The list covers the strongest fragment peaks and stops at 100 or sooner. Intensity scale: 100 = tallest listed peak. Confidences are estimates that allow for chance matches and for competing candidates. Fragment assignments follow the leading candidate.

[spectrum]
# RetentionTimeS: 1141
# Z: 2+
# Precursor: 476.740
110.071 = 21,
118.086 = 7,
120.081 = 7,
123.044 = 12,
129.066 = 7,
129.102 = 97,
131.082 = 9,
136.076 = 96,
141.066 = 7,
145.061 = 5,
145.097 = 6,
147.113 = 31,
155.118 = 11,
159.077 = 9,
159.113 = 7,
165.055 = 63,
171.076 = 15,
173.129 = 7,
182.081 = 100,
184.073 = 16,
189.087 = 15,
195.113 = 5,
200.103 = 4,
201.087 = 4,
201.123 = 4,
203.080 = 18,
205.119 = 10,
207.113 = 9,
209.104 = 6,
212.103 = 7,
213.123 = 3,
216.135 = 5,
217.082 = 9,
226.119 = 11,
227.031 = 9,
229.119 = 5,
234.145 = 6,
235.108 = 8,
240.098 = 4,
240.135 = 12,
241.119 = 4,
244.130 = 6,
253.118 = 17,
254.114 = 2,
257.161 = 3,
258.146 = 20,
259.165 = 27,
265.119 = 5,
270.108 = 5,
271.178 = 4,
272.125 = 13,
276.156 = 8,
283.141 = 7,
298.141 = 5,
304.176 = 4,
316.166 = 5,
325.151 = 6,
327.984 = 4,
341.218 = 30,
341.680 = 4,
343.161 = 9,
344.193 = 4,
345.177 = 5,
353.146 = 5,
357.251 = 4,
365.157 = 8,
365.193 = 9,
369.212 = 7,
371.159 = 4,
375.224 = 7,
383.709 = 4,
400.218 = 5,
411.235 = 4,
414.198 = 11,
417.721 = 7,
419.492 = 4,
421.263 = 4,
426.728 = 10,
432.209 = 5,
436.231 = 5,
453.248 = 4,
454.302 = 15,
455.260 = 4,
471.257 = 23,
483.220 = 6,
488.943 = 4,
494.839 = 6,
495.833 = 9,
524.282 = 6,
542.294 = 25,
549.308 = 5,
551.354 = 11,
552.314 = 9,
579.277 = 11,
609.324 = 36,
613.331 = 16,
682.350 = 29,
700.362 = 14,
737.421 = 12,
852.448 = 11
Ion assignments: 182.081 -> y1 +Y, 253.118 -> y2 +A, 271.178 -> b3 +KAA, 400.218 -> b4 +E, 471.257 -> b5 +A, 542.294 -> b6 +A, 613.331 -> b7 +A, 700.362 -> b8 +S, 235.108 -> y2-H2O, 453.248 -> b5-H2O, 524.282 -> b6-H2O, 682.350 -> b8-H2O, 341.680 -> b8-H2O++, 254.114 -> AAE-H2O internal, 272.125 -> AAE internal, 343.161 -> AAEA internal, 136.076 -> imm(Y)
Top hit: KAAEAAASAY
Match confidence: 0.99
Molecular formula: C41H65N11O15 | Monoisotopic mass: 951.4662 Da | Source protein: WW domain-binding protein 2 (WBP2, Q969T9) | Neutral mass: 951.465 Da | Order not fixed by the main ion series: K1-A3

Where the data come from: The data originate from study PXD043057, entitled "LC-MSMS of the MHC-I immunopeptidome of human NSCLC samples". Sample species: Homo sapiens. Proteogenomic study of the MHC class I immunopeptidome of primary non-small cell lung cancer tumors, using sample-specific RNA-seq databases to identify MHC I-associated peptides and classify them as mutated or unmutated tumor antigens. All runs are tumor samples from individual patients, some injected twice, with no treatment or control groups. Conditions of this sample: material: lung tumor tissue; clinical group: non-small cell lung carcinoma; extract: MHC class I immunoprecipitation (W6/32), eluted peptides. Peptides analyzed as is, no protease digest. Instrument | orbitrap.